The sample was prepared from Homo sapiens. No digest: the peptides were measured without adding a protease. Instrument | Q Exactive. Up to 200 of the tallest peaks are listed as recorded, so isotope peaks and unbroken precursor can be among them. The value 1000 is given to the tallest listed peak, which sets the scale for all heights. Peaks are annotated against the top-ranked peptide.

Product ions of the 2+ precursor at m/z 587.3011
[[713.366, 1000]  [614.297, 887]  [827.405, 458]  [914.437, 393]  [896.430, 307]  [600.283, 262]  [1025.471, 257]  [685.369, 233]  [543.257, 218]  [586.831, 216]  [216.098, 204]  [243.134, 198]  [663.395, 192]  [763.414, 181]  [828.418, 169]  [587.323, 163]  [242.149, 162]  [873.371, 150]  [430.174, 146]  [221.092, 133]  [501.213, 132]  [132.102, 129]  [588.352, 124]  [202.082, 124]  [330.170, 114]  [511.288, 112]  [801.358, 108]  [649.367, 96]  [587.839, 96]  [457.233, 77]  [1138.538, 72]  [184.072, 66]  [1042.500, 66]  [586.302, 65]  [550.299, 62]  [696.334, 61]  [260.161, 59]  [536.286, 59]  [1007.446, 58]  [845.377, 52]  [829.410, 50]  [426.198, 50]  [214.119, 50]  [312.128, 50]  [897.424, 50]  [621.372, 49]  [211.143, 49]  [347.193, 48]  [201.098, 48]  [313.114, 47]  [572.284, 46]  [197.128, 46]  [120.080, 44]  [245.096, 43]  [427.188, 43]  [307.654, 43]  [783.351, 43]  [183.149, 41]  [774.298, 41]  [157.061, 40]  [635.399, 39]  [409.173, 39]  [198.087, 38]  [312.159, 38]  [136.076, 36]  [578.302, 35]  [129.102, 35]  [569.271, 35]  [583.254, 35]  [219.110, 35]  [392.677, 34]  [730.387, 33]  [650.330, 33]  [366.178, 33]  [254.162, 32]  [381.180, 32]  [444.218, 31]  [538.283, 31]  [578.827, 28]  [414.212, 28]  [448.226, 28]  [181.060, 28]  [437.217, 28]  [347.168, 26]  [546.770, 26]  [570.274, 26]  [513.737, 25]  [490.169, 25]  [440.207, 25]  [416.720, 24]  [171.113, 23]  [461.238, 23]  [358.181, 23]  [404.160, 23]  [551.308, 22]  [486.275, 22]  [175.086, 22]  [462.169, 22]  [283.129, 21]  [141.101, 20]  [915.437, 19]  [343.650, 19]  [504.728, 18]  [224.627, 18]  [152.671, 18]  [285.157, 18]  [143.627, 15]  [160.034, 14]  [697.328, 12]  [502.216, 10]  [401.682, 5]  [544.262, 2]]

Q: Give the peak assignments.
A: 132.102 (y1); 260.161 (y2); 347.193 (y3); 461.238 (y4); 211.143 (b2); 358.181 (b3); 543.257 (b5); 614.297 (b6); 713.366 (b7); 827.405 (b8); 914.437 (b9); 1042.500 (b10); 242.149 (y2-H2O); 243.134 (y2-NH3); 330.170 (y3-NH3); 550.299 (b6-CH4SO); 649.367 (b7-CH4SO); 696.334 (b7-NH3); 763.414 (b8-CH4SO); 896.430 (b9-H2O); 1025.471 (b10-NH3); 183.149 (a2); 586.302 (a6); 685.369 (a7); 578.302 (p-H2O++); 171.113 (internal AV); 184.072 (internal NS-H2O); 198.087 (internal SQ-H2O); 202.082 (internal NS); 214.119 (internal VN); 216.098 (internal SQ); 245.096 (internal PM(ox)); 285.157 (internal AVN); 404.160 (internal M(ox)GQA); 430.174 (internal PM(ox)GQ); 501.213 (internal PM(ox)GQA); 600.283 (internal PM(ox)GQAV); 502.216 (internal PM(ox)GQA isotope); 544.262 (b5 isotope); 915.437 (b9 isotope)

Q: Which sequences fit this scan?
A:
- IPM(ox)GQAVNSQL (confidence 98%)

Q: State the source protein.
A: KICSTOR complex protein SZT2 (SZT2, Q5T011), residues 3015 to 3025.

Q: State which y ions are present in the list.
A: y1, y2, y3 and y4.

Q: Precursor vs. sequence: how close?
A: We calculate m/z 587.3003, so the error is +1.4 ppm.